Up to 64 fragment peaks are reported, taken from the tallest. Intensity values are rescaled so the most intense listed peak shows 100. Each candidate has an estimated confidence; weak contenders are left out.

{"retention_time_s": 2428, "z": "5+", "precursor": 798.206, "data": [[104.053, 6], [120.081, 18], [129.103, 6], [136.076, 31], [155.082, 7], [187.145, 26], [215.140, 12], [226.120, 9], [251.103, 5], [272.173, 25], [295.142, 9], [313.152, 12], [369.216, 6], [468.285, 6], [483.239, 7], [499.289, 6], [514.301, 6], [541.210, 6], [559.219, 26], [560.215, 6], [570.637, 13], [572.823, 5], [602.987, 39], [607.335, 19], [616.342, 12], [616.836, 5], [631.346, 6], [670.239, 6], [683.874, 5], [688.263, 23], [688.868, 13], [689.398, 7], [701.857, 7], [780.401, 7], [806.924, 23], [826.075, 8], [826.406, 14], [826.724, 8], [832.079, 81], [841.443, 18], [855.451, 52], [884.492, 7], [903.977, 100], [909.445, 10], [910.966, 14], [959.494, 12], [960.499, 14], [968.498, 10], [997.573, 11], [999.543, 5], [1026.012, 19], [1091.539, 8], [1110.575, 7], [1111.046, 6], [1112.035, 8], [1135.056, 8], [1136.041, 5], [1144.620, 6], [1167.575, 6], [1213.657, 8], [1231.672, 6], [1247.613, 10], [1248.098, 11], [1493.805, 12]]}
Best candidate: TIGQKLQDLFSYVPGASMDEPPPLTTYKEHELEPR
Match confidence: 99%
Calculated mass: 3985.9772 Da
Share of listed intensity explained: 75%
Source protein: Formate dehydrogenase subunit beta (SAMN02745219_00997, A0A1M6DTW8)
Position in protein: 341-375
Neutral mass: 3985.994 Da
Stretches of unproven order: T1-I2, G3-D8, Y12-V13, P14-A16, P23-L24, T25-K28, H30-E31, L32-E33, P34-R35
Assignments:
M immonium: 104.053
F immonium: 120.081
Y immonium: 136.076
internal PG: 155.082
a_2: 187.145
b_2: 215.140
internal PGA: 226.120
internal SY: 251.103
y_2: 272.173
internal PGAS: 313.152
b_9²⁺: 499.289
y_4: 514.301
internal PGASMD: 559.219
y_14³⁺: 570.637
b_10²⁺: 572.823
y_15³⁺: 602.987
b_11-H2O²⁺: 607.335
b_11²⁺: 616.342
b_12-H2O²⁺: 688.868
y_11²⁺: 701.857
y_6: 780.401
y_13²⁺: 806.924
y_22³⁺: 832.079
y_14²⁺: 855.451
b_8: 884.492
y_15²⁺: 903.977
y_7: 909.445
y_16-H2O²⁺: 959.494
y_16²⁺: 968.498
b_9: 997.573
y_17²⁺: 1026.012
y_18²⁺: 1091.539
y_19²⁺: 1135.056
b_11-H2O: 1213.657
b_11: 1231.672
y_22²⁺: 1247.613
b_13: 1493.805

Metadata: Sample origin: Desulfofundulus sp. TPOSR. Recorded for this sample: strain: TPOSR (DSM 110707); genome: GCF_011393055.1; material: cells; treatment: lactate (20 mM) as electron donor; time: mid-exponential phase. Digested with trypsin. For these measurements the instrument was Orbitrap Exploris 480 and fragmentation was done by HCD.